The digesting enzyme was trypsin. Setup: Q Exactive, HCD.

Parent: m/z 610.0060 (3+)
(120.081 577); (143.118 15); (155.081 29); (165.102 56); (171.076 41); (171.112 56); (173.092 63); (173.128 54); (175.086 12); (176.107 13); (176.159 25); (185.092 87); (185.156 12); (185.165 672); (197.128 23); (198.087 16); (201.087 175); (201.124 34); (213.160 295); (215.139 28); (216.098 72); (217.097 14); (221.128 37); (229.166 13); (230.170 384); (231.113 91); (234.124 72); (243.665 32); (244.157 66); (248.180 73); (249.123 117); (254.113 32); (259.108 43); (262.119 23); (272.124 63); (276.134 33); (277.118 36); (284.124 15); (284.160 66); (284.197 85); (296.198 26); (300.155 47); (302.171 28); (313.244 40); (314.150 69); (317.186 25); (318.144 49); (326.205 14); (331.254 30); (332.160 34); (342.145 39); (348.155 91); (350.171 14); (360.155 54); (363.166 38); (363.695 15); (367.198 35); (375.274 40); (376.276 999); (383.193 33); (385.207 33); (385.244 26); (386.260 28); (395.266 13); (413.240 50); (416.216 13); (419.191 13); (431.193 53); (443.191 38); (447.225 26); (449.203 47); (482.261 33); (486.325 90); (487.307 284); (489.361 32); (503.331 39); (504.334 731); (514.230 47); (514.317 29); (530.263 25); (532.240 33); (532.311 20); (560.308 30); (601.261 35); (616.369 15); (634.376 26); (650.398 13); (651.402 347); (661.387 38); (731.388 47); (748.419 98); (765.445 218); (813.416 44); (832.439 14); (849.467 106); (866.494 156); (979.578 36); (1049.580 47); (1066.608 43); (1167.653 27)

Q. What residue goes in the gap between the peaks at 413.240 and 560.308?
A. Gap: 147.068 | Match: phenylalanine (F) | Residue mass: 147.068

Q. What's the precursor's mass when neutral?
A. 1826.996 Da [(m/z − 1.00728) × 3].

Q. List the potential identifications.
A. LVAEFTTSLTNFQK[TMT6plex] (confidence 99%)

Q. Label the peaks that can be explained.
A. 376.28 is y1+, 504.33 is y2+, 651.40 is y3+, 326.21 is y3++, 765.45 is y4+, 866.49 is y5+, 979.58 is y6+, 1066.61 is y7+, 1167.65 is y8+, 213.16 is b2+, 284.20 is b3+, 413.24 is b4+, 560.31 is b5+, 486.33 is y2-H2O+, 487.31 is y2-NH3+, 244.16 is y2-NH3++, 634.38 is y3-NH3+, 748.42 is y4-NH3+, 849.47 is y5-NH3+, 1049.58 is y7-NH3+, 185.17 is a2+, 385.24 is a4+, 532.31 is a5+, 143.12 is internal VA-CO, 171.11 is internal VA, 173.09 is internal AE-CO, 173.13 is internal SL-CO, 197.13 is internal LT-H2O, 198.09 is internal TN-H2O, 201.09 is internal AE, 201.12 is internal SL, 215.14 is internal LT, 216.10 is internal TN, 221.13 is internal FT-CO, 231.11 is internal FT-H2O, 234.12 is internal NF-CO, 249.12 is internal FT, 259.11 is internal EF-H2O, 262.12 is internal NF, 276.13 is internal FQ, 277.12 is internal EF, 284.16 is internal TSL-H2O, 300.16 is internal VAE, 302.17 is internal TSL, 332.16 is internal FTT-H2O, 348.16 is internal AEF, 350.17 is internal FTT, 363.17 is internal TNF, 416.22 is internal SLTN, 447.23 is internal VAEF, 449.20 is internal AEFT, 120.08 is imm(F), 230.17 is cleaved tag